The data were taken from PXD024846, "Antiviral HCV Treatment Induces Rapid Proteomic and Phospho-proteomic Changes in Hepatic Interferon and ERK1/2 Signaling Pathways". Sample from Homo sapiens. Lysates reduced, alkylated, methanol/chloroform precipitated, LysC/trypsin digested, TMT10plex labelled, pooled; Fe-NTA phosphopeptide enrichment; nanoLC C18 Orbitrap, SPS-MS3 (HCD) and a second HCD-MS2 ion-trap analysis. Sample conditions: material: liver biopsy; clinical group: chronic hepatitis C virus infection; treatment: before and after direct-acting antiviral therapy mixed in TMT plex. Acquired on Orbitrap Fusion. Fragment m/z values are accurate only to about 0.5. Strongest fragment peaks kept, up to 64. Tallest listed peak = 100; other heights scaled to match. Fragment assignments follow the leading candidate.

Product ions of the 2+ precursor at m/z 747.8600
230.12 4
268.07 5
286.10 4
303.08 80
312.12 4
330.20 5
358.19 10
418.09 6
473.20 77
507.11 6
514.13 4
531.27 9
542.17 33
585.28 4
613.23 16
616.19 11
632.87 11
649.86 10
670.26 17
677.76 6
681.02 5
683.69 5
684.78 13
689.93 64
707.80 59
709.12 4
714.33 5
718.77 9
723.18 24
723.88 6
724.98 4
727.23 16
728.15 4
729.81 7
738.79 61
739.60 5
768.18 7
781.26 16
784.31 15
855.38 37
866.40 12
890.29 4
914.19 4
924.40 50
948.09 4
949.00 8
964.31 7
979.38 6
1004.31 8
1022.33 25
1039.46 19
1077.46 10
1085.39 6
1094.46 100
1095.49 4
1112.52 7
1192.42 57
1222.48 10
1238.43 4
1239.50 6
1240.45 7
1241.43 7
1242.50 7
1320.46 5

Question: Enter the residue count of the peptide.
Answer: 12 residues.

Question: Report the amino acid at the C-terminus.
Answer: Arginine, R.

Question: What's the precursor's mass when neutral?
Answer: Multiplying (m/z − 1.00728) by 2 gives a neutral mass of 1493.705 Da.

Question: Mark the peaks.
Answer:
* 303.08 = y3
* 418.09 = y4
* 531.27 = y5
* 727.23 = y7
* 784.31 = y8
* 855.38 = y9
* 1022.33 = y10
* 358.19 = b1
* 473.20 = b2
* 768.18 = b5
* 964.31 = b7
* 1077.46 = b8
* 1192.42 = b9
* 1320.46 = b11
* 286.10 = y3-17
* 514.13 = y5-17
* 924.40 = y10-98
* 1004.31 = y10-18
* 1039.46 = y11-98
* 542.17 = b3-98
* 613.23 = b4-98
* 670.26 = b5-98
* 866.40 = b7-98
* 979.38 = b8-98
* 1094.46 = b9-98
* 1222.48 = b11-98
* 330.20 = a1
* 738.79 = precursor-18^2
* 728.15 = y7 isotope
* 1095.49 = b9-98 isotope

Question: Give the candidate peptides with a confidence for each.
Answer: [TMT6plex]-QDS[Phospho]AGPVLDGAR
Certainty: 99%